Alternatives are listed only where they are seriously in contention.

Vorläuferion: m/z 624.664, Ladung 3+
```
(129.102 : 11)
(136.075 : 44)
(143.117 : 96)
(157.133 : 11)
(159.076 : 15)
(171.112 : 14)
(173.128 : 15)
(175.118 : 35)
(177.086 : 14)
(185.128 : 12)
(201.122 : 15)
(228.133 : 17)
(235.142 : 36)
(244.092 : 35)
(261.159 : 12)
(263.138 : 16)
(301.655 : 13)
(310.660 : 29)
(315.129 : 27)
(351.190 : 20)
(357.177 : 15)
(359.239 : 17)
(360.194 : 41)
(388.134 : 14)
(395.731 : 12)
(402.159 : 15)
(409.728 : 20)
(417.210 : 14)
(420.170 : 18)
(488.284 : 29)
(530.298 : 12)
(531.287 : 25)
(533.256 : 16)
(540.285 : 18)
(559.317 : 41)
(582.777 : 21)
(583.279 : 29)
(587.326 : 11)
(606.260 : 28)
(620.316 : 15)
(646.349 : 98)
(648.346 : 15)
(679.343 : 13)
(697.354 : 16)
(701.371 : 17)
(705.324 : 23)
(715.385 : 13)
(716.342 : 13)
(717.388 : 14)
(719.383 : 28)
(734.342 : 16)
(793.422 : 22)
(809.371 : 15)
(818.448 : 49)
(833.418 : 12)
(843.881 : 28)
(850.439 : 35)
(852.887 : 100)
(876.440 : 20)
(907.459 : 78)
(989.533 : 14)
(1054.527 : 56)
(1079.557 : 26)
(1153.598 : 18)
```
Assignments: 175.12 y1+; 359.24 y3+; 488.28 y4+; 559.32 y5+; 646.35 y6+; 793.42 y7+; 850.44 y8+; 907.46 y9+; 1054.53 y10+; 1153.60 y11+; 171.11 b1+; 228.13 b2+; 620.32 b6+; 310.66 b6++; 719.38 b7+; 360.19 b7++; 818.45 b8+; 409.73 b8++; 1079.56 b11+; 540.29 b11++; 833.42 y8-NH3+; 417.21 y8-NH3++; 301.66 b6-H2O++; 701.37 b7-H2O+; 351.19 b7-H2O++; 143.12 a1+; 157.13 internal-AL-CO; 159.08 internal-SA; 185.13 internal-AL
Plausible peptides:
#1 (+57.02)-IGAPHSVVFGGFSAEALR	50%
#2 IGAPH(+57.02)SVVFGGFSAEALR	30%
Precursor neutral mass: 1870.970 Da

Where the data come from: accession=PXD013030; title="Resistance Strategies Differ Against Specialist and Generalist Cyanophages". The sample was digested using trypsin. MS instrument: Q Exactive | fragmentation: HCD.